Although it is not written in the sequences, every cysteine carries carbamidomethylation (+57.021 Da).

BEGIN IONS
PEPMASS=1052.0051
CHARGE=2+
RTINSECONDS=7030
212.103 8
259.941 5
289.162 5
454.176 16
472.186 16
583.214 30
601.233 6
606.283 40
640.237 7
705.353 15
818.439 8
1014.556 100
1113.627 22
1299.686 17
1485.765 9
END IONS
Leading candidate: QMAGTEGEGEVPVLVTSENR (fairly confident, 90%)
Molecular formula: C86H143N25O34S
Monoisotopic mass: 2101.9950 Da
Error: +0.3 ppm
Explained intensity: 79%
Bonds covered: 8 of 19
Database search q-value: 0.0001
From protein: Ankyrin-2 (Ank2, Q8C8R3)
Location: 2598-2617
Observed mass: 2101.996 Da
Fragment annotation:
ion	m/z
y2	289.16
b5-NH3	472.19
b6-NH3	601.23
y5	606.28
y6	705.35
y7	818.44
y9	1014.56
y10	1113.63
y12	1299.69
y14	1485.77

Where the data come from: Sample organism: Mus musculus. Experimental condition: material: whole brain lysate immunoprecipitate; treatment: anti-Gαo IP, GTPγS; dose: 100 µM nucleotide; extract: gel plug in-gel tryptic digest. Cleaved with trypsin. MS used: Q Exactive Plus.